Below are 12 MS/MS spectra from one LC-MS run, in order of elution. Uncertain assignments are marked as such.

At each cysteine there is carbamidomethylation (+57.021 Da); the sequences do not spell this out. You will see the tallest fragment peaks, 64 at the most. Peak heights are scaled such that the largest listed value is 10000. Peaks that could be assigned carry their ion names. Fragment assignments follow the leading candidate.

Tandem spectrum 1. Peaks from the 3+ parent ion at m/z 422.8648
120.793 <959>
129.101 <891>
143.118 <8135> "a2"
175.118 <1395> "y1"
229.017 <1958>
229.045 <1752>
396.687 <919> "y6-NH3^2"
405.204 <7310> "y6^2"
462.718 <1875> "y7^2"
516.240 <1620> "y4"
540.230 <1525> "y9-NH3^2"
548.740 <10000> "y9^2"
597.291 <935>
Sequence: GLGDDHRPEDR - 99%
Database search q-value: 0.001 | Organism: Homo sapiens

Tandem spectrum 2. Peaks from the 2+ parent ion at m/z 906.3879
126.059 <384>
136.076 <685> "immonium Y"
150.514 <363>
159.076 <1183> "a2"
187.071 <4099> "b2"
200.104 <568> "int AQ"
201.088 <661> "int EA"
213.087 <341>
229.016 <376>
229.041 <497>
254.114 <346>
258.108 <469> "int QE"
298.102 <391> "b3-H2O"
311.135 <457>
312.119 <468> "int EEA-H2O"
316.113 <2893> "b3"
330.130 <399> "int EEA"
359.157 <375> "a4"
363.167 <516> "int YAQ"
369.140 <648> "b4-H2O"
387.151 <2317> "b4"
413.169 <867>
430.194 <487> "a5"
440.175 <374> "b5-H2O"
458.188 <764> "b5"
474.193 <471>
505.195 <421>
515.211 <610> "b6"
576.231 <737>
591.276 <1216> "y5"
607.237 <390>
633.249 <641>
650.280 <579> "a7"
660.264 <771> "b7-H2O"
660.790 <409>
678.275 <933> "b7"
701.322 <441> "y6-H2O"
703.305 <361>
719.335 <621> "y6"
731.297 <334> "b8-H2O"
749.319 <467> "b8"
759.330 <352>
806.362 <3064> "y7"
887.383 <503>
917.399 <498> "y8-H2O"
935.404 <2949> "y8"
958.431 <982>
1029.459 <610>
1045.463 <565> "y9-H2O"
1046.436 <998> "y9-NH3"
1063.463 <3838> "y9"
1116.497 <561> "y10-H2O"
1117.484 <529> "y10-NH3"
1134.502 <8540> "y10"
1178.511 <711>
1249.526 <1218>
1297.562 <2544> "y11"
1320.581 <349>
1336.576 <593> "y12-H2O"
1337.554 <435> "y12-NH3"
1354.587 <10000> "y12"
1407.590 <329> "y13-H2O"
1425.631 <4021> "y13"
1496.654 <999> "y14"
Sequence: GEEAAGYAQESQREEAS - 99%
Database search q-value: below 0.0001 | Organism: Homo sapiens

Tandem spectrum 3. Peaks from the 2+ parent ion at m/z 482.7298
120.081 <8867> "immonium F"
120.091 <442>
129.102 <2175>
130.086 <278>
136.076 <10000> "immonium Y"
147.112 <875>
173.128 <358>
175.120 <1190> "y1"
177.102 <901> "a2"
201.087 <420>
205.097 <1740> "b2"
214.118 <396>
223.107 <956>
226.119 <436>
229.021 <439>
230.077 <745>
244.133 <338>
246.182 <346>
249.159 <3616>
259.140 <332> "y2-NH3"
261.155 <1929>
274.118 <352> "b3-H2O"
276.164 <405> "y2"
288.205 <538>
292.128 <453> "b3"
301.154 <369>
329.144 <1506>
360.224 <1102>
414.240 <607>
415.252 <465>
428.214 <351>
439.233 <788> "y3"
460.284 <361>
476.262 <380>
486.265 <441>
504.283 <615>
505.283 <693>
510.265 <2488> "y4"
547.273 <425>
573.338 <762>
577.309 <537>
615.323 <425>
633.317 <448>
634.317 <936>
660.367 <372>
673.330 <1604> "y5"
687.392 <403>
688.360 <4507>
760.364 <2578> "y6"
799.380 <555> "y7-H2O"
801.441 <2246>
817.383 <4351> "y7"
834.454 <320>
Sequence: FGSYAYTR - 99%
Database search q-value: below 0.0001 | Organism: Homo sapiens

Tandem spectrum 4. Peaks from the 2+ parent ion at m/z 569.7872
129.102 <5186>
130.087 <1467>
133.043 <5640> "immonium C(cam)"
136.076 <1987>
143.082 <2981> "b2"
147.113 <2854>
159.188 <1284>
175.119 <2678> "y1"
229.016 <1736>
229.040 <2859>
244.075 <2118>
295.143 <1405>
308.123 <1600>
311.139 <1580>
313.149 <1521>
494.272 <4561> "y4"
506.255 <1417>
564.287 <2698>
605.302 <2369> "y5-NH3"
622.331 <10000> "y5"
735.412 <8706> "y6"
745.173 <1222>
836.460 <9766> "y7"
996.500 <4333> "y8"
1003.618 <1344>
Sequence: AACTIQTAFR - 99%
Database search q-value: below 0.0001 | Organism: Homo sapiens

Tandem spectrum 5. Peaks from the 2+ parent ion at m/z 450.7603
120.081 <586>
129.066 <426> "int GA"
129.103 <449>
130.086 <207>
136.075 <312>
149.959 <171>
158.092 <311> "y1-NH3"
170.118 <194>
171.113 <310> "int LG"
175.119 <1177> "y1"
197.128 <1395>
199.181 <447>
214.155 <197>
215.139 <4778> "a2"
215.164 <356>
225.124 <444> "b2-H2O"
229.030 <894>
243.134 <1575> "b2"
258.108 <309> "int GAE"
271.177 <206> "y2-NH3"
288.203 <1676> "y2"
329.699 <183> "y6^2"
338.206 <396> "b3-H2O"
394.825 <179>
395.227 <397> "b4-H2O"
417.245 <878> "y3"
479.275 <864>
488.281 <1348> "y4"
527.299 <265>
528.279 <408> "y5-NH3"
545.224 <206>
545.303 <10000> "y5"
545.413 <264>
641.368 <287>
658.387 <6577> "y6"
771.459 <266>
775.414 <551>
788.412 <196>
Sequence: ELLGAELR - 99%
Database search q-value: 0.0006 | Organism: Homo sapiens

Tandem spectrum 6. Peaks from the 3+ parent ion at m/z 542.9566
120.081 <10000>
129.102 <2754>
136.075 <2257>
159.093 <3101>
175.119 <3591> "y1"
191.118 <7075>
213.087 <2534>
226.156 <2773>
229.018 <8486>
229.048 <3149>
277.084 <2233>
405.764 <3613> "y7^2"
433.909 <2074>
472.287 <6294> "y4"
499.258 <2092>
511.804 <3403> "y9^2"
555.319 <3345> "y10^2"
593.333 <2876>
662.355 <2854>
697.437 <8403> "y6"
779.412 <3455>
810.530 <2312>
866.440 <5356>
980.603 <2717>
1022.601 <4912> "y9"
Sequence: LQM(ox)ESPDLPKPLSR - 90%
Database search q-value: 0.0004 | Organism: Homo sapiens

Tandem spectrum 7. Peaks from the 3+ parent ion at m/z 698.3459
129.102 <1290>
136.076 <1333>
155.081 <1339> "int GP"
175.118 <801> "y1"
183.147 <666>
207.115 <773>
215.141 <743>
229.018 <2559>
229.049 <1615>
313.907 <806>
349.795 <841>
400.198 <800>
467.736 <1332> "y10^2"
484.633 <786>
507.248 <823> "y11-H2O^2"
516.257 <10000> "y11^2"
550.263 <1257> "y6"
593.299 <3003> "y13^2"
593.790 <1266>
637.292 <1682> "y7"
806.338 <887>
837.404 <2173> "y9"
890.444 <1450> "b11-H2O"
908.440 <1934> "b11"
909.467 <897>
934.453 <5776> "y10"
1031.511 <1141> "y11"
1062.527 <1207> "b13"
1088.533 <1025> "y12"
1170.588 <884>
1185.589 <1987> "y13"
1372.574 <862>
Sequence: STGGPPGSGPLPGPPSLSSGSGSR - 90%
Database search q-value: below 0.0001 | Organism: Homo sapiens

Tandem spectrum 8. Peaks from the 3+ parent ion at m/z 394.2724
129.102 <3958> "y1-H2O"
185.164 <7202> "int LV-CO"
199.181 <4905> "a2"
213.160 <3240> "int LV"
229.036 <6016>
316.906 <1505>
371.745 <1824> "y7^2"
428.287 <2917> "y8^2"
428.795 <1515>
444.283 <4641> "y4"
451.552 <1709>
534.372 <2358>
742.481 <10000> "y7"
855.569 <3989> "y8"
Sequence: ILVIGLKPSLK - 90%
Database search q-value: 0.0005 | Organism: Homo sapiens

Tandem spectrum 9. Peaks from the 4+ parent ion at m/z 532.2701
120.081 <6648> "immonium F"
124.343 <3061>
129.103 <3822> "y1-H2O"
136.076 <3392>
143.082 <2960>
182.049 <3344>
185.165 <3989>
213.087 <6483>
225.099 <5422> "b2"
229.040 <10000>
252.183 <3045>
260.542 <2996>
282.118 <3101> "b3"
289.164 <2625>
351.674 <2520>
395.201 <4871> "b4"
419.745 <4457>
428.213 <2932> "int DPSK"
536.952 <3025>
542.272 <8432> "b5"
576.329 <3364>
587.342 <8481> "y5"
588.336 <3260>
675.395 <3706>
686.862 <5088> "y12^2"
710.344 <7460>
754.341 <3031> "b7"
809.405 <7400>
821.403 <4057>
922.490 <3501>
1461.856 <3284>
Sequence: SHGIFPDPSKDMQVPTIEK - 90%
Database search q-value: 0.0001 | Organism: Homo sapiens

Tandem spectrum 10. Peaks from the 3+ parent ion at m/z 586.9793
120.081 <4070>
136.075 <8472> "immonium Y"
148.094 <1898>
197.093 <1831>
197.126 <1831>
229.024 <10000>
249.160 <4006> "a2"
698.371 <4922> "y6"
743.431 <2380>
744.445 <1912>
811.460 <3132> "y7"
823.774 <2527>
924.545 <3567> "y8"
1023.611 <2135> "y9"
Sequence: IYSGEGEVLLMAHALR - 90%
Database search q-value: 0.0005 | Organism: Homo sapiens

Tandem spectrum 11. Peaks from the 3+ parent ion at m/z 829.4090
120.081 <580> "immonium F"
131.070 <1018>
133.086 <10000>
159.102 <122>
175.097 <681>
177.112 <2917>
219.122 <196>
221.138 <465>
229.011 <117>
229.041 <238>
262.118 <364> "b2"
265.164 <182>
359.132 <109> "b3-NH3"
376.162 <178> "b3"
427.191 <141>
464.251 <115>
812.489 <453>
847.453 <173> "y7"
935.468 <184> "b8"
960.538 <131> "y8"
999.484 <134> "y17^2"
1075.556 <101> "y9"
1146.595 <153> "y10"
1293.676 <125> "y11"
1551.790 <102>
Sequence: FNNLEGFLEEFADISKEDQIK - 90%
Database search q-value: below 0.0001

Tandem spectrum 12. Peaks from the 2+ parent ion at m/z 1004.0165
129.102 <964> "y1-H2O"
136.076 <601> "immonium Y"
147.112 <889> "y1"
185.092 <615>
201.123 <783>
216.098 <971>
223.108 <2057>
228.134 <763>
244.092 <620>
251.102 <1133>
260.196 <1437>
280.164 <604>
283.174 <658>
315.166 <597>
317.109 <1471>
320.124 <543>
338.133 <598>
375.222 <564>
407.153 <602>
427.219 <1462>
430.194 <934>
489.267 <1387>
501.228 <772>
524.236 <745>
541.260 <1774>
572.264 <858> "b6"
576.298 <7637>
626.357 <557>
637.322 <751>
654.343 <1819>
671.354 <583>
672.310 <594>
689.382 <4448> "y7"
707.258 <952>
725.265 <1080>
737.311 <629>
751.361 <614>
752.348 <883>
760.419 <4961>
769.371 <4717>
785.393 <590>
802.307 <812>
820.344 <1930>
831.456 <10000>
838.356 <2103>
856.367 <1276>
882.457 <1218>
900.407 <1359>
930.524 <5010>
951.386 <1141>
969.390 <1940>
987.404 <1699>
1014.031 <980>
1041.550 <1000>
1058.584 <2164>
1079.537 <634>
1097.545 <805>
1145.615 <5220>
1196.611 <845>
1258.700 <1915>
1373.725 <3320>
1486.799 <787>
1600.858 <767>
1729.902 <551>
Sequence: QGDIGTNWYAVLAGSLDVK - 60%; else EIQTQNFSLINENQSLK picked at isotope +1 - 5%
Another sequence also explains some of the peaks.

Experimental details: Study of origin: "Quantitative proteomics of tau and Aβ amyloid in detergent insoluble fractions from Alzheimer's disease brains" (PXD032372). Sample: Homo sapiens. Sarkosyl-insoluble pellets from frontal cortex of Alzheimer's disease brains were analysed by quantitative proteomics to measure amyloid-beta and tau peptides and their modifications. All runs are from AD brains; there is no control group. Experimental condition: material: frontal cortex; clinical group: Alzheimer's disease. Proteins were cut into peptides with trypsin. Instrument and fragmentation method: Orbitrap Eclipse, HCD.